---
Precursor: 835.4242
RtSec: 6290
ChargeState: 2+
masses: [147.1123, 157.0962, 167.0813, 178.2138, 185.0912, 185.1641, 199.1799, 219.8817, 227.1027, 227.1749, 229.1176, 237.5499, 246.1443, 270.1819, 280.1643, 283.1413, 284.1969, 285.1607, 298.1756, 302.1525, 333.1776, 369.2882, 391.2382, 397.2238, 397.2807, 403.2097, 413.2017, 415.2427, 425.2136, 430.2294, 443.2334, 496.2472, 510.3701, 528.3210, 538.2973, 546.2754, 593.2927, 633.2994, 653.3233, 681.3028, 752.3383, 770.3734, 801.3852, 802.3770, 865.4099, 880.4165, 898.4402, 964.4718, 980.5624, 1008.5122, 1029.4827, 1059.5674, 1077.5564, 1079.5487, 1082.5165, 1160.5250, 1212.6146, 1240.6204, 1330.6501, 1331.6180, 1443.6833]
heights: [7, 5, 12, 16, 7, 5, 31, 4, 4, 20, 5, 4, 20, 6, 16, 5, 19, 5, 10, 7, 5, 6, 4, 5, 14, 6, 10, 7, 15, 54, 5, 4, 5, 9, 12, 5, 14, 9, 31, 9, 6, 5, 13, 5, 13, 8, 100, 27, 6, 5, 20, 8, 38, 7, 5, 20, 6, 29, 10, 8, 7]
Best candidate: SLSHIDPDVLYPSLN (99%)
Monoisotopic mass: 1668.8359 Da
Mass error: -1.2 ppm
Share of listed intensity explained: 38%
Protein: Alpha-1,3/1,6-mannosyltransferase ALG2 (ALG2, Q9H553)
Organism: Homo sapiens
Cleavage: one end was not made by the enzyme
Fragment assignments:
229.1176 → y2-NH3
246.1443 → y2
280.1643 → internal PSL-H2O
298.1756 → internal PSL
333.1776 → y3
413.2017 → y4-NH3
425.2136 → b4
430.2294 → y4
538.2973 → b5
593.2927 → y5
653.3233 → b6
865.4099 → b8
964.4718 → b9
1077.5564 → b10
1240.6204 → b11

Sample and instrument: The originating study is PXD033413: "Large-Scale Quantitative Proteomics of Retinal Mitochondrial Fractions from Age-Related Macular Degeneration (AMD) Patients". Species of origin: Homo sapiens. Experimental condition: material: retinal pigment epithelium, organelle-enriched fraction; clinical group: no AMD (Minnesota Grading System stage 1). Enzymatic digestion was performed using trypsin. Measurements were performed with Orbitrap Fusion Lumos as the instrument.